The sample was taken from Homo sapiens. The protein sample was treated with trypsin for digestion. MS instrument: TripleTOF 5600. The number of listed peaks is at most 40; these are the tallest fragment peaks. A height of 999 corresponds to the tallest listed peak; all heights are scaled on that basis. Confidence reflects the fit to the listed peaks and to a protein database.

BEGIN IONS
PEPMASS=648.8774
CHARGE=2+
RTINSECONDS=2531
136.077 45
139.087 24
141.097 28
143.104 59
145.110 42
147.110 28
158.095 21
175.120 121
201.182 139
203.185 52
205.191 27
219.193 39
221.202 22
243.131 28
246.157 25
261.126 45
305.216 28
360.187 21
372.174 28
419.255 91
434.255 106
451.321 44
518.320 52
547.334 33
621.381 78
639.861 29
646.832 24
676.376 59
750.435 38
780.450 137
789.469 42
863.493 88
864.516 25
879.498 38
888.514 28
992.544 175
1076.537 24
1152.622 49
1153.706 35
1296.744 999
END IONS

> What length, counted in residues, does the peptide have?
The peptide is 8 residues long.

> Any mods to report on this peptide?
Affirmative: an iTRAQ 8-plex tag on the N-terminus.

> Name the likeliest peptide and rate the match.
{"[iTRAQ8plex]-ELELVYAR": 0.99}

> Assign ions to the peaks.
immonium Y (136.077), y1-NH3 (158.095), y1 (175.120), y2 (246.157), whole tag (305.216), b1 (434.255), b2 (547.334), y5 (621.381), parent-H2O^2+ (639.861), b3 (676.376), b4 (789.469), y7 (863.493), parent (1296.744)

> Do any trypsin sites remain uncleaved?
There are none.